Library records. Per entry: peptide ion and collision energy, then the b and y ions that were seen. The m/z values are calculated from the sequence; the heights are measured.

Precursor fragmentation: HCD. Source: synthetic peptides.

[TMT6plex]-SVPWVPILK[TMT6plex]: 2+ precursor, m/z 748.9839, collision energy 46
317.202 100 b1
376.276 32 y1
416.271 52 b2
489.360 28 y2
513.323 6 b3
602.444 6 y3
699.403 8 b4
699.497 37 y4
798.471 3 b5
798.565 2 y5

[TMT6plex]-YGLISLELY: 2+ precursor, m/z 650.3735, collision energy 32
182.081 15 y1
295.165 13 y2
563.339 17 b3
676.423 27 b4
763.455 49 b5
876.539 28 b6
1005.582 100 b7
1118.666 4 b8

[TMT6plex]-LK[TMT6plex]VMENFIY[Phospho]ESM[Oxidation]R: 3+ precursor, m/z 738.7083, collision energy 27
175.119 36 y1
322.154 12 y2
343.254 13 b1
350.760 16 b2++
400.294 37 b3++
409.186 38 y3
465.814 58 b4++
530.335 87 b5++
538.229 9 y4
587.357 68 b6++
660.891 100 b7++
781.259 28 y5
838.948 26 b9++
894.343 21 y6
903.469 37 b10++
946.985 15 b11++
1020.503 14 b12++
1155.454 18 y8

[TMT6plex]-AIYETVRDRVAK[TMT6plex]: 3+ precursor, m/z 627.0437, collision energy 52
301.207 100 b1
351.745 9 y4++
376.276 30 y1
414.291 48 b2
447.313 30 y2
531.811 2 b7++
546.381 18 y3
577.355 26 b3
589.324 2 b8++
702.482 6 y4
706.397 21 b4
807.445 10 b5
906.513 3 b6

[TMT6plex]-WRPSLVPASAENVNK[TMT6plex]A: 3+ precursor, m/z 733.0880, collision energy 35
286.679 5 b2++
378.721 9 b4++
416.250 4 b1
435.263 25 b5++
447.313 35 y2
484.798 52 b6++
533.324 32 b7++
561.356 100 y3
568.843 36 b8++
572.351 12 b2
612.359 46 b9++
615.338 8 y10++
647.877 27 b10++
660.424 29 y4
712.398 54 b11++
721.414 5 y12++
756.435 3 b4
769.420 38 b12++
774.467 31 y5
818.954 6 b13++
869.519 11 b5
875.976 4 b14++
891.507 1 y15++
903.510 14 y6
968.588 27 b6
974.547 7 y7
1061.579 10 y8
1132.616 4 y9
1136.678 5 b8
1223.710 3 b9
1229.669 11 y10
1294.747 2 b10
1423.790 3 b11

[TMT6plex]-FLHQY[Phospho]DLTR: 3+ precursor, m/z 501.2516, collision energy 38
175.119 53 y1
276.167 17 y2
314.194 11 b3++
377.239 68 b1
378.224 22 b4++
389.251 32 y3
490.323 100 b2
499.739 8 b5++
504.278 17 y4
506.716 13 y7++
557.252 34 b6++
627.382 35 b3
747.307 30 y5
875.366 14 y6
1012.425 5 y7